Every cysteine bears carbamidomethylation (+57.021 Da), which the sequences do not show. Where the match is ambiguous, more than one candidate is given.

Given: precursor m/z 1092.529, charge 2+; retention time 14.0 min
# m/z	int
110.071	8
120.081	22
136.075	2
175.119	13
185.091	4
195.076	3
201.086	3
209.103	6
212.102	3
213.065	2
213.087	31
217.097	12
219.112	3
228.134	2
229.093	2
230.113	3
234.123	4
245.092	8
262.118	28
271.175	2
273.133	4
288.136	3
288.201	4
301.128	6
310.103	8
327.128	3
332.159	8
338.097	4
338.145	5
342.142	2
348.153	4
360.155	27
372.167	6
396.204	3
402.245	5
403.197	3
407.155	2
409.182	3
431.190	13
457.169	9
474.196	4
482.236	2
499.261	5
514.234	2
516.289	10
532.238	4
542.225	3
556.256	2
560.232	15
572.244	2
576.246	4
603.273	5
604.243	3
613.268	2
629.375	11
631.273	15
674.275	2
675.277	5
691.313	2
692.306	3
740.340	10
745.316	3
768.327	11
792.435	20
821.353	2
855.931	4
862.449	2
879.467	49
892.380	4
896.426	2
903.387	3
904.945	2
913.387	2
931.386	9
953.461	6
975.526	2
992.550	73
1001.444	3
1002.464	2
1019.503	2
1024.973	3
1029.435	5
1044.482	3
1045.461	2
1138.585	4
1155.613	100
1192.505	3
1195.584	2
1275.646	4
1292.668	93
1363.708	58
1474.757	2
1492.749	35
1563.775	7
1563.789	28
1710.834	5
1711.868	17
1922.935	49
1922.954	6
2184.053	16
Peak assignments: immonium H 110.071 | immonium F 120.081 | immonium Y 136.075 | y_1 175.119 | PD-28 internal 185.091 | AE internal 201.086 | AH internal 209.103 | NP internal 212.102 | PD internal 213.087 | FA internal 219.112 | LN internal 228.134 | NN internal 229.093 | a_2 234.123 | b_2-17 245.092 | b_2 262.118 | y_2-17 271.175 | HY-28 internal 273.133 | y_2 288.201 | HY internal 301.128 | NPD internal 327.128 | EAH internal 338.145 | b_3-17 342.142 | FAE internal 348.153 | PDF internal 360.155 | AHY internal 372.167 | y_3 402.245 | AEAH internal 409.182 | PDFA internal 431.190 | b_4-17 457.169 | b_4 474.196 | y_4-17 499.261 | y_4 516.289 | PDFAE internal 560.232 | b_5-17 604.243 | y_5 629.375 | PDFAEA internal 631.273 | b_6-17 675.277 | b_6 692.306 | y_6 792.435 | b_7 821.353 | y_14^2 855.931 | y_7 879.467 | b_8 892.380 | y_16-17^2 953.461 | y_8-17 975.526 | y_8 992.550 | a_9 1001.444 | b_9 1029.435 | y_9-17 1138.585 | y_9 1155.613 | b_10 1192.505 | y_10-17 1275.646 | y_10 1292.668 | y_11 1363.708 | y_12 1492.749 | y_13 1563.789 | y_16 1922.935 | precursor 2184.053
Ranking:
1) FNPDFAEAHYLSYLNNLR, probability 0.99
Molecular formula: C101H142N26O29; Intensity explained: 83%; Bonds covered: 15 of 17; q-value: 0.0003; Residues whose order the peaks leave open: F1-N2, P3-D4

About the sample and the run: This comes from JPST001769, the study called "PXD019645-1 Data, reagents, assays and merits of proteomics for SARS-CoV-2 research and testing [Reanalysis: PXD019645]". Digested with trypsin. Instrument: Orbitrap Fusion Lumos.